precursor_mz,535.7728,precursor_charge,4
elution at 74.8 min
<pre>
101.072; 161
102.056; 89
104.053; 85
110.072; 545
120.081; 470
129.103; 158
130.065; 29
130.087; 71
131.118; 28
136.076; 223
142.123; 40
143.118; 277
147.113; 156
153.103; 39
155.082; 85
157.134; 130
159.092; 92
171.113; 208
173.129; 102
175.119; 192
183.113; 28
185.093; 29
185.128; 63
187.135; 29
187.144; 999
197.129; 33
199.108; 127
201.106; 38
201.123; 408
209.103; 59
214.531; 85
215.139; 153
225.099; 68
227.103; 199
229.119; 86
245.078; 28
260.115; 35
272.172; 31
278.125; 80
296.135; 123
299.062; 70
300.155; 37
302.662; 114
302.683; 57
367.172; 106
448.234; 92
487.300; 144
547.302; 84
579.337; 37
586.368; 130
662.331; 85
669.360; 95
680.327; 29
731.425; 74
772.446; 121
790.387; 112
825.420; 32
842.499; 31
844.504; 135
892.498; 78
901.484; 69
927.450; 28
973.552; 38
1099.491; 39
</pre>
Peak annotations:
  175.119 y1 +R
  448.234 y4 +MAA
  547.302 y5 +V
  662.331 y6 +D
  790.387 y7 +Q
  927.450 y8 +H
  1099.491 y10 +GD
  367.172 y10+++
  680.327 y12++ +IF
  215.139 b2 +TI
  197.129 b2-H2O
  187.144 a2
  278.125 internal ASH-H2O
  296.135 internal ASH
  101.072 imm(Q)
  104.053 imm(M)
  110.072 imm(H)
  120.081 imm(F)
Possible peptides: {"TIASHALSIFGDHQDVMAAR": "very likely"}
Mods: none
Calculated mass: 2139.0531 Da
Share of listed intensity explained: 44%
Backbone bonds with an ion: 9 of 19
Precursor neutral mass: 2139.062 Da

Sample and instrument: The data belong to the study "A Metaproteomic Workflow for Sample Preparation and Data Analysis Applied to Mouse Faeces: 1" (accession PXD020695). Experimental condition: organism: mouse gut metagenome; material: faeces. The enzyme used for digestion was trypsin. MS instrument: Q Exactive HF | fragmentation: HCD.